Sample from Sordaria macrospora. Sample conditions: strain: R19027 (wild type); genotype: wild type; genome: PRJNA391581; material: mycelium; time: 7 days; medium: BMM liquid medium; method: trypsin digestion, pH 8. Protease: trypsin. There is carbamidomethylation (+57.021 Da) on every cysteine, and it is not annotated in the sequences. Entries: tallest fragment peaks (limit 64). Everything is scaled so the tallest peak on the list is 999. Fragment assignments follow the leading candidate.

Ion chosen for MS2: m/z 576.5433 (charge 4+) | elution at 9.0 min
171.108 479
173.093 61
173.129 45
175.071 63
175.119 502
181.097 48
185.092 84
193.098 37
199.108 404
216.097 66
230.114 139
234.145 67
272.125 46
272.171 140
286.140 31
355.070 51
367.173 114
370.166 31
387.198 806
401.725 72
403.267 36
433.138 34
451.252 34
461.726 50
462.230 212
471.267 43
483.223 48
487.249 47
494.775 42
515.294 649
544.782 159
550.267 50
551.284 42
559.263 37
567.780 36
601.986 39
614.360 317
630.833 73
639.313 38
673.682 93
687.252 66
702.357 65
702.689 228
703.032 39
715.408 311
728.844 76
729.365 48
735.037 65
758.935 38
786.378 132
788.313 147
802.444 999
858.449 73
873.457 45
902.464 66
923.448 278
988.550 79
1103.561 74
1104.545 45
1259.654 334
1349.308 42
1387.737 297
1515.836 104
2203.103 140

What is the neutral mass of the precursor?
Subtract 1.00728 from the m/z and multiply the result by 4: 2302.144 Da.

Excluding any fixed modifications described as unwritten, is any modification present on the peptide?
Modifications to report: none.

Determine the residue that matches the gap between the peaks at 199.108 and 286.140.
The observed gap, 87.032, agrees with the residue mass of serine (S), 87.032.

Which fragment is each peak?
y1 +R	175.119
y3 +PD	387.198
y4 +K	515.294
y5 +V	614.360
y6 +T	715.408
y7 +S	802.444
y7 2+	401.725
y8 2+ +V	451.252
y9 +S	988.550
y9 2+	494.775
y10 +D	1103.561
y12 +GV	1259.654
y13 +K	1387.737
y14 +K	1515.836
y16 2+ +DD	873.457
y20 3+	702.357
y21 4+ +P	551.284
b2 +TP	199.108
b3 +S	286.140
b8	788.313
y3-NH3	370.166
b2-H2O	181.097
b5-H2O	483.223
int(SS)	175.071
int(PS)	185.092
int(SQ)	216.097
int(PSS)	272.125
int(DDKK)	487.249

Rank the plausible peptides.
TPSSQGDDKKGVDSVSTVKPDR - 0.99